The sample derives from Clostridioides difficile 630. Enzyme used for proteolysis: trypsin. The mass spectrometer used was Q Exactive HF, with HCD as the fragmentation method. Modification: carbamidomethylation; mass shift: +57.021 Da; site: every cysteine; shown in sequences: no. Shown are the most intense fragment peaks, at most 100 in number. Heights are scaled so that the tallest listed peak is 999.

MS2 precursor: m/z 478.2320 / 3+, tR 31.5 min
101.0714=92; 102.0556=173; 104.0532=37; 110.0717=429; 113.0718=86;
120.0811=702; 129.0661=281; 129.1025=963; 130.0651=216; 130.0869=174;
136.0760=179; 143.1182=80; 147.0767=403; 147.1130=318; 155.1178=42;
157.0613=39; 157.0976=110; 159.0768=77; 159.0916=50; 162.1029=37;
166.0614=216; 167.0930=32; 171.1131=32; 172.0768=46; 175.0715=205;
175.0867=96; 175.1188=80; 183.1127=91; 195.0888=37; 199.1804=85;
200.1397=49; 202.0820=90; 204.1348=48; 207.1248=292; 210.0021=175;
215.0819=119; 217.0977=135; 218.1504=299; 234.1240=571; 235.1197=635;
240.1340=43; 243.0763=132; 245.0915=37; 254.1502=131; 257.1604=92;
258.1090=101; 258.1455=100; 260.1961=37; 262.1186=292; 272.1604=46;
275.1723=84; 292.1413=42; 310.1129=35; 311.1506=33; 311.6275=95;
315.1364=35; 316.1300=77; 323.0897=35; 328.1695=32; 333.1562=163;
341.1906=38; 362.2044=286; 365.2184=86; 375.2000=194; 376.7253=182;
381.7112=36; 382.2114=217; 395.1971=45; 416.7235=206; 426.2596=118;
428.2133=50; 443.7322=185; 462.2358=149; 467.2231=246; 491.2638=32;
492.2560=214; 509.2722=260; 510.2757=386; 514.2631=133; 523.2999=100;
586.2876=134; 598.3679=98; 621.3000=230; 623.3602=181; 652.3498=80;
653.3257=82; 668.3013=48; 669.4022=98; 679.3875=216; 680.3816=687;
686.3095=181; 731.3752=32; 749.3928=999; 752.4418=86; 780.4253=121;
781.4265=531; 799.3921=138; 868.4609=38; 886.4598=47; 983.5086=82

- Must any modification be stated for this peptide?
  No, none to report.

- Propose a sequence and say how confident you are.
  NFGMPHPEGYRK, 99%

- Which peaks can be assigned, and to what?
  imm(E) 102.0556
imm(M) 104.0532
imm(H) 110.0717
imm(F) 120.0811
y1-H2O 129.1025
y1-NH3 130.0869
imm(Y) 136.0760
y1 147.1130
a2 234.1240
b2-NH3 245.0915
b2 262.1186
y6²⁺ 375.2000
y7²⁺ 443.7322
y8²⁺ 492.2560
y4 523.2999
y10²⁺ 586.2876
y5 652.3498
y6-H2O 731.3752
y6 749.3928
y7 886.4598
y8 983.5086

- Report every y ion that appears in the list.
  y1, y4, y5, y6, y7, y8 and y10.

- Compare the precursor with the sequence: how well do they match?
  Theoretical m/z 478.2312; mass error +1.7 ppm.

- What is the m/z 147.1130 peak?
  The ion y1 accounts for m/z 147.1130: the last residue (K), charge 1+.